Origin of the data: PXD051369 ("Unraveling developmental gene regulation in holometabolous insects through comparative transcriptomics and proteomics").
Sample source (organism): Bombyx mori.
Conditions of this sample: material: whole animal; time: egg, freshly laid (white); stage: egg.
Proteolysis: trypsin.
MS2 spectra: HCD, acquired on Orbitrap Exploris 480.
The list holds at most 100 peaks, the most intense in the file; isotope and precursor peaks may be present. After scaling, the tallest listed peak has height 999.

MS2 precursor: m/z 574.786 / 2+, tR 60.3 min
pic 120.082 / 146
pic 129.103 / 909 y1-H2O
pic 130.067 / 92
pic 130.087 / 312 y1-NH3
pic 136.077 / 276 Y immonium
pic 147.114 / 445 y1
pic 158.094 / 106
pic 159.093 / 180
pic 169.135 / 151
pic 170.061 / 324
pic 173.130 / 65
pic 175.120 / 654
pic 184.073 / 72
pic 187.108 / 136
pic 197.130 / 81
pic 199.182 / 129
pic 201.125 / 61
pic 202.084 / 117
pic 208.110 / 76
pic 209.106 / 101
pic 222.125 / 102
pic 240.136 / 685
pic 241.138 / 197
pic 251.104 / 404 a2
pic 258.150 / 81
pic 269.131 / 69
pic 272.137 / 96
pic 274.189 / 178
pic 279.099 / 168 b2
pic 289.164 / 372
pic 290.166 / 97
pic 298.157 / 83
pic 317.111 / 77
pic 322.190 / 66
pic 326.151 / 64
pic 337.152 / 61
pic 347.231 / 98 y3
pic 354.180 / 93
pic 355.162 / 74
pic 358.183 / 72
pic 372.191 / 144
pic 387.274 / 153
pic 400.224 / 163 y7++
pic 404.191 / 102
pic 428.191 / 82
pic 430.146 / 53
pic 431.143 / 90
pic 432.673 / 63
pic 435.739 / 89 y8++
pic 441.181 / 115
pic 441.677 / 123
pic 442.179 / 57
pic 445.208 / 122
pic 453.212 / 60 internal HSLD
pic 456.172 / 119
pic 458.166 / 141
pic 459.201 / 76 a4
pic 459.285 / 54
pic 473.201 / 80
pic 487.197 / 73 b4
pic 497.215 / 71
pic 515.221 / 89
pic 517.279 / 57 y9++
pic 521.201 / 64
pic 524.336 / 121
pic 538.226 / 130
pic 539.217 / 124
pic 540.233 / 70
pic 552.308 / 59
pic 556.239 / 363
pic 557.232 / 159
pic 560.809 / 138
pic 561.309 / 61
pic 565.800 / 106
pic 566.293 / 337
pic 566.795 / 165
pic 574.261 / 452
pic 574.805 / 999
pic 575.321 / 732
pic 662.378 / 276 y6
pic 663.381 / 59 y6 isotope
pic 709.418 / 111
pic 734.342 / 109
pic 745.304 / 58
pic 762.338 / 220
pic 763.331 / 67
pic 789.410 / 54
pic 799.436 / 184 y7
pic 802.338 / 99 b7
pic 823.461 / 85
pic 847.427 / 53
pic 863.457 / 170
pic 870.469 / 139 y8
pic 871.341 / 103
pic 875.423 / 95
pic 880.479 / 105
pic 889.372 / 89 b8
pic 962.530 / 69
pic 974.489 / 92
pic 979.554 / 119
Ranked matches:
1. N(+0.98)YAHSLDSIK (98%)
Modified residues: deamidation on N1 | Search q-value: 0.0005 | Precursor neutral mass: 1147.557 Da | Order not shown by the fragments: S5-D7